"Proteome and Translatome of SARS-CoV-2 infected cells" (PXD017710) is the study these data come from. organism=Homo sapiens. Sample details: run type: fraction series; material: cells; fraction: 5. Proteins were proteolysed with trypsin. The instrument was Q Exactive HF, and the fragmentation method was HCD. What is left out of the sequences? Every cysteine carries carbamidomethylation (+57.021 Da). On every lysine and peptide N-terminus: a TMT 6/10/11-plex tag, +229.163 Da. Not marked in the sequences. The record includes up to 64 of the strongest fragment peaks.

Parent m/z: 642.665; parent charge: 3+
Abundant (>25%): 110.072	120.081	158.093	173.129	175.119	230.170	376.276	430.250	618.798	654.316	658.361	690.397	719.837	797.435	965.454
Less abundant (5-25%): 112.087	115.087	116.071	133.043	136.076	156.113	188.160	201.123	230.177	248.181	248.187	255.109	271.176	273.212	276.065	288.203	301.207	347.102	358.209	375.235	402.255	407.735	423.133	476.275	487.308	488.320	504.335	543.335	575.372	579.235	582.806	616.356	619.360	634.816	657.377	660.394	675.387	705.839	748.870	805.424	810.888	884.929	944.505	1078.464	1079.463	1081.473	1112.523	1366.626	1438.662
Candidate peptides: {"AELDRFCDAMISIR": 0.99}
Chemical formula: C79[13C]4H137N22[15N]O25S2
Monoisotopic mass: 1924.9702 Da
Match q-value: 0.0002
Order not fixed by the main ion series: none
Labelled peaks: 175.12 is y1; 288.20 is y2; 375.24 is y3; 488.32 is y4; 619.36 is y5; 690.40 is y6; 805.42 is y7; 965.45 is y8; 1112.52 is y9; 634.82 is y10^2; 748.87 is y12^2; 301.21 is b1; 430.25 is b2; 543.34 is b3; 658.36 is b4; 407.74 is b5^2; 618.80 is b8^2; 654.32 is b9^2; 1438.66 is b10; 719.84 is b10^2; 158.09 is y1-17; 271.18 is y2-17; 358.21 is y3-17; 1366.63 is y11-17; 797.44 is b5-17; 944.51 is b6-17; 810.89 is b12-18^2; 273.21 is a1; 402.26 is a2; 173.13 is internal IS-28; 201.12 is internal IS; 276.07 is internal CD; 347.10 is internal CDA; 423.13 is internal FCD; 579.24 is internal DRFC; 112.09 is immonium R-17; 120.08 is immonium F; 133.04 is immonium C(cam); 230.17 is whole tag